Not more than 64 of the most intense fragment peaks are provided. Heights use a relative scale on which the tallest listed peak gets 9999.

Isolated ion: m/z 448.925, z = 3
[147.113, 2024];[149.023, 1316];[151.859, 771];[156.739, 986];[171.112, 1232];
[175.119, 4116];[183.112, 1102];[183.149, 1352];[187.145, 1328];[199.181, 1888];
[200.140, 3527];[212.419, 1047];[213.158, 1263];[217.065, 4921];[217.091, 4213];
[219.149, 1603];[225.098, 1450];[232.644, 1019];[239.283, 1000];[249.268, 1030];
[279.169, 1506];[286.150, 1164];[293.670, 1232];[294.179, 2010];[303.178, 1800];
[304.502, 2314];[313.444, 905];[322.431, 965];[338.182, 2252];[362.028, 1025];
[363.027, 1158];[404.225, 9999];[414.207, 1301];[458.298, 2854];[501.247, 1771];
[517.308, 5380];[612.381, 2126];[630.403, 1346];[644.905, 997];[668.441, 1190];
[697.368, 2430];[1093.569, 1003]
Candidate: LSHYLTLLTQR (99%)
Modifications: none
Chemical formula: C61H101N17O17
Bonds covered: 6 of 10
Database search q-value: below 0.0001
Organism: Homo sapiens
Neutral mass: 1343.753 Da
Stretches of unproven order: L1-H3, L5-L7
Annotated peaks: y(1) 175.119, b(2)-H2O 183.112, y(2)-NH3 286.150, y(2) 303.178, b(3) 338.182, y(3) 404.225, b(4) 501.247, y(4) 517.308, y(5)-H2O 612.381, b(6)-H2O 697.368

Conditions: Source organism: Homo sapiens. Sample details: material: cells; extract: streptavidin pull-down of biotinylated proteins. Digestion: trypsin. The mass spectrometer was Q Exactive HF. These are deconvoluted peaks, so an ion of higher charge, the precursor included, can appear at its 1+ m/z.